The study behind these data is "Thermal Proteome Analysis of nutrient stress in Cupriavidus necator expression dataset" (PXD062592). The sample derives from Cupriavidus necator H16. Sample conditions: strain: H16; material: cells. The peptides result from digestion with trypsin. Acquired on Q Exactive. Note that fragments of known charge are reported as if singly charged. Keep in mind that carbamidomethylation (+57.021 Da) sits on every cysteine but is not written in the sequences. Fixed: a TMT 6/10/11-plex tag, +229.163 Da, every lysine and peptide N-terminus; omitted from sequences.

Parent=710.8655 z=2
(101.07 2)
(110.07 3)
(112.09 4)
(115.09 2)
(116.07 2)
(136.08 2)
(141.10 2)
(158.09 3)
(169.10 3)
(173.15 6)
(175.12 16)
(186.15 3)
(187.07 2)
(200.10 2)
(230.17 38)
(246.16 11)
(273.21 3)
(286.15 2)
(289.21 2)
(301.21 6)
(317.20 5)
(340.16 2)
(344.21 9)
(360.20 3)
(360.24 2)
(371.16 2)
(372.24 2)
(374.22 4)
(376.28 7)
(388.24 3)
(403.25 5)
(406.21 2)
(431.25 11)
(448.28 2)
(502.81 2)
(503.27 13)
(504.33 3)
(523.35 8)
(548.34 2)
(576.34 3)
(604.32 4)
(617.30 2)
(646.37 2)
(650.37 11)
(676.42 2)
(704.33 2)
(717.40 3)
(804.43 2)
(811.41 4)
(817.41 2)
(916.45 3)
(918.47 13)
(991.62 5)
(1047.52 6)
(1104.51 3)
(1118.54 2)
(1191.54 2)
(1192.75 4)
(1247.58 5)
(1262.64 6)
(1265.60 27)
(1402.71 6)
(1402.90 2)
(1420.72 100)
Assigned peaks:
- prec, 1420.72
- tag ion, 230.17
- y1, 175.12
- b8, 918.47
- b3, 503.27
- b9, 1047.52
- b1, 317.20
- b4, 604.32
- y3, 374.22
- immonium R-NH3, 112.09
- y1-NH3, 158.09
- b5, 717.40
- y11, 1104.51
- b2, 388.24
- a1, 289.21
- a2, 360.24
- b6, 804.43
- y7, 704.33
- b10, 1118.54
- immonium Q, 101.07
- y8, 817.41
- y6, 617.30
- y2-NH3, 286.15
Possible identities:
1. SADTLSGGEAQR, probability 0.99
Modifications: only the fixed ones | Formula: C54[13C]4H98N17[15N]O23 | Theoretical neutral mass: 1419.7157 Da | Intensity explained: 55% | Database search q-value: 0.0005 | Protein: UvrABC system protein A (uvrA1, Q0KEM1) | Taxon: Cupriavidus necator